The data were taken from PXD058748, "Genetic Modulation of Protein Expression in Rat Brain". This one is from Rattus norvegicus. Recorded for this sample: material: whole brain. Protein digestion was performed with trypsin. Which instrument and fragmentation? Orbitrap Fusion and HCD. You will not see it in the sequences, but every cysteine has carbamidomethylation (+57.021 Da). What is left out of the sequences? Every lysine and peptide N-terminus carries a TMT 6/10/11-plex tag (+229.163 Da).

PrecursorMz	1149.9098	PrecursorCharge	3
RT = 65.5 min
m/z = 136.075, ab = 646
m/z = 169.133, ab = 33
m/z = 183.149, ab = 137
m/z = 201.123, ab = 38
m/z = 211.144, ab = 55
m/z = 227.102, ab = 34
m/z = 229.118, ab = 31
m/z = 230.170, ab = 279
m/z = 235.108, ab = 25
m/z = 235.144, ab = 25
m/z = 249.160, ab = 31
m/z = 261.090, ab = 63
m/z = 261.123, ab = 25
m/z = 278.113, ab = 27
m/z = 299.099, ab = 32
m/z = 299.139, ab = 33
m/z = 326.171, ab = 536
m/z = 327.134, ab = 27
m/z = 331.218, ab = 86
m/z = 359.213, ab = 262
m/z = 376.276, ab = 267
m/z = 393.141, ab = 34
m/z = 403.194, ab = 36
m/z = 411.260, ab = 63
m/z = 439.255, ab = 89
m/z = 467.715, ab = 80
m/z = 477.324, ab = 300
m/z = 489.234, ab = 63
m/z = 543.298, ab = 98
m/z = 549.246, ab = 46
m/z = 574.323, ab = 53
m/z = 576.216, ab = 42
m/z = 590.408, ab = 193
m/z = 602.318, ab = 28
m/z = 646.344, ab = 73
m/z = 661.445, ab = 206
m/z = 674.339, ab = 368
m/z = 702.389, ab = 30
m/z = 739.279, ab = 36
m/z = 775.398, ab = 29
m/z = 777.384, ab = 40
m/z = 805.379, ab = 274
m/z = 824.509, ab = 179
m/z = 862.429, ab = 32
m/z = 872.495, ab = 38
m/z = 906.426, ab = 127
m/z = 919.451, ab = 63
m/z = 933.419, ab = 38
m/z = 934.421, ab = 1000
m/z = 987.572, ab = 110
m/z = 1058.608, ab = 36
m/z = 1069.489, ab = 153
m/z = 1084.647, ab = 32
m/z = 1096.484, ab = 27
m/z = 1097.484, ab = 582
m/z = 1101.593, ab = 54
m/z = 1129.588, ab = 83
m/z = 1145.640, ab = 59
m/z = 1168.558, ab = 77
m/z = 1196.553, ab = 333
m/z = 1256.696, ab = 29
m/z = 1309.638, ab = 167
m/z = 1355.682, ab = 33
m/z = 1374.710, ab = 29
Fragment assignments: imm Y at 136.08, PL-28 internal at 183.15, LD-28 internal at 201.12, PL internal at 211.14, LD internal at 229.12, whole tag at 230.17, AY internal at 235.11, ME internal at 261.09, YP internal at 261.12, YN internal at 278.11, YY-28 internal at 299.14, PLD internal at 326.17, YY internal at 327.13, a1 at 331.22, b1 at 359.21, y1 at 376.28, YND internal at 393.14, PLDL internal at 439.26, y2 at 477.32, YPLD internal at 489.23, b3 at 543.30, PSMME internal at 576.22, y3 at 590.41, PLDLY internal at 602.32, a4 at 646.34, y4 at 661.45, b4 at 674.34, PSMMEY internal at 739.28, a5 at 777.38, b5 at 805.38, y5 at 824.51, a6 at 906.43, b6 at 934.42, y6 at 987.57, y7 at 1058.61, a7 at 1069.49, b7 at 1097.48, y8 at 1145.64, a8 at 1168.56, b8 at 1196.55, b9 at 1309.64, y10 at 1374.71
Best match: EPSMMEYVLYPLDLYNDSAYYALTK
ID confidence: 0.99
Other contenders: -
Theoretical neutral mass: 3446.7072 Da; Precursor error: +0.1 ppm; Share of listed intensity explained: 89%; Protein: Cytoplasmic FMR1-interacting protein (Cyfip2, A0A0G2JT63); Protein positions: 681-705; Observed mass: 3446.708 Da; Order not fixed by the main ion series: P2-S3, Y10-Y15, N16-D17